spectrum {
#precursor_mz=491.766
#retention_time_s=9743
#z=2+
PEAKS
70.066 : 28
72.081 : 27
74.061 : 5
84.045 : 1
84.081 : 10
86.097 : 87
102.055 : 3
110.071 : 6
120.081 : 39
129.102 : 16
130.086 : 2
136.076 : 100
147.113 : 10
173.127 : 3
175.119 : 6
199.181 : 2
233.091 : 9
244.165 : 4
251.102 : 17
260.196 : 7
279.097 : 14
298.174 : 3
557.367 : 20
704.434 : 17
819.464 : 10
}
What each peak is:
147.113  y(1)
260.196  y(2)
557.367  y(5)
704.434  y(6)
819.464  y(7)
279.097  b(2)
129.102  y(1)-H2O
130.086  y(1)-NH3
251.102  a(2)
298.174  int. PSL
70.066  imm. P
84.081  imm. K-NH3
86.097  imm. L/I
120.081  imm. F
136.076  imm. Y
Best candidate: YDFPSLIK
Confidence: near certain, 99%
Molecular formula: C48H71N9O13 | Share of listed intensity explained: 85% | Cleavages seen: 5 of 7 | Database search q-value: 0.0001 | Species: Pseudomonas putida | Residues whose order the peaks leave open: P4-L6

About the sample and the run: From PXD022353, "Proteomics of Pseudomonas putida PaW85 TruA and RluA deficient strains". Sample: Pseudomonas putida KT2440. Sample details: strain: PaW85 (KT2440 isogenic); material: whole cells; genotype: wild type; medium: M9 glucose + casamino acids; time: mid-log phase. Digest: trypsin. The instrument was LTQ Orbitrap XL.